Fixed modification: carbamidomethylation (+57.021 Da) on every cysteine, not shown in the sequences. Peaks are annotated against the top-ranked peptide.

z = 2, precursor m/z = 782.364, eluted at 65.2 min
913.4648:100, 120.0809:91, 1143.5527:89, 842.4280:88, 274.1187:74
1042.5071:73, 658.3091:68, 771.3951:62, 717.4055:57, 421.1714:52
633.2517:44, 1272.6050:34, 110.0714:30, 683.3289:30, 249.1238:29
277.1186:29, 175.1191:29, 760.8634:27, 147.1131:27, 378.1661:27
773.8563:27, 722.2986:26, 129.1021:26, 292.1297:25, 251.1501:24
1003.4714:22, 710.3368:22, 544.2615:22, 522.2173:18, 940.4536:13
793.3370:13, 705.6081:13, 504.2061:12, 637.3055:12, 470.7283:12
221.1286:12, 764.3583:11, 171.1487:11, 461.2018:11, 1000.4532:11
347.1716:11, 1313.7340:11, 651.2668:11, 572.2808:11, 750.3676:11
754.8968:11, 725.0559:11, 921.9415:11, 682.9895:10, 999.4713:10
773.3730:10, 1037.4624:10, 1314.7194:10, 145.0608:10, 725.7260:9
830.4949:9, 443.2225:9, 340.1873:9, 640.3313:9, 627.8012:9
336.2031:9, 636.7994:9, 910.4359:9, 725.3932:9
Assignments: 110.07 -> immonium H; 120.08 -> immonium F; 145.06 -> b1; 175.12 -> y1; 249.12 -> int. FE-CO; 274.12 -> b2-H2O; 277.12 -> int. FE; 292.13 -> b2; 378.17 -> int. FET; 421.17 -> b3; 443.22 -> y3; 504.21 -> b4-H2O; 522.22 -> b4; 544.26 -> y4; 572.28 -> y10^2; 627.80 -> y11-H2O^2; 633.25 -> b5-H2O; 636.80 -> y11^2; 637.31 -> y11^2 iso1; 651.27 -> b5; 658.31 -> y5; 710.34 -> y12^2; 722.30 -> b6; 771.40 -> y6; 773.86 -> precursor-NH3^2; 793.34 -> b7; 842.43 -> y7; 913.46 -> y8; 1042.51 -> y9; 1143.55 -> y10; 1272.61 -> y11
Possible peptides:
- [+43.0058]-TFETEAALNTHMR | firm
PTMs: carbamylation on the N-terminus
Molecular formula: C65H102N20O23S
Calculated mass: 1562.7147 Da
Backbone bonds with an ion: 11 of 12
Organism: Homo sapiens
Observed mass: 1562.713 Da
Order taken from the database: H11-M12

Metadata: organism=Homo sapiens. Sample details: strain: U2OS; treatment: hydroxyurea; time: 2 h; extract: His10-SUMO-2 conjugate purification (denaturing). The digest was prepared with trypsin. Fragmented using HCD.